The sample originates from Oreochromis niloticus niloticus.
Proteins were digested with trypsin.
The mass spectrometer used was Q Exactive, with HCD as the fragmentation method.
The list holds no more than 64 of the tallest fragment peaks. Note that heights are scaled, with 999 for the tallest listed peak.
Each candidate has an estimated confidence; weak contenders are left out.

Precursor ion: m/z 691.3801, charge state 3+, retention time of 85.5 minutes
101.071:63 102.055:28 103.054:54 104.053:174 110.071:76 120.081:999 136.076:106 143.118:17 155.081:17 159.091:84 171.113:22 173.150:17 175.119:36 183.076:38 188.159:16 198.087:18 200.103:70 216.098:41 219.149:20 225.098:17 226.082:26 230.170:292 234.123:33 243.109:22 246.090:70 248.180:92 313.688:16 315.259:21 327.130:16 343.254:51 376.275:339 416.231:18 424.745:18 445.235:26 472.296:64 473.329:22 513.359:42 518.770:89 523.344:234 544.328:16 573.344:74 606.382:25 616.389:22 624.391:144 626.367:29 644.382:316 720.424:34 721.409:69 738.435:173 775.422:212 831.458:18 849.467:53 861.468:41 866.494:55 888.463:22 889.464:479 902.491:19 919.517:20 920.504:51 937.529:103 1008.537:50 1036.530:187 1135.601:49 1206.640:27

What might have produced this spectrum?
  [TMT6plex]-LETAMNFVAQNTFK[TMT6plex] (confidence 0.99)

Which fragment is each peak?
immonium F: 120.081
b6: 889.464
y1: 376.275
b4: 644.382
intact tag: 230.170
y2: 523.344
b5: 775.422
b7: 1036.530
immonium M: 104.053
y4: 738.435
y3: 624.391
y6: 937.529
b3: 573.344
int. AQ: 200.103
int. MN: 246.090
y4-NH3: 721.409
b2: 472.296
immonium Q: 101.071
y5: 866.494
y5-NH3: 849.467
b1: 343.254
y6-NH3: 920.504
a7: 1008.537
b8: 1135.601
a6: 861.468
int. NT: 216.098
y4-H2O: 720.424
b4-H2O: 626.367
immonium E: 102.055
b9: 1206.640
y3-H2O: 606.382
int. QN: 243.109
a4: 616.389
int. VA: 171.113
a1: 315.259
y6-H2O: 919.517
y5-H2O++: 424.745
int. NT-H2O: 198.087
int. VA-CO: 143.118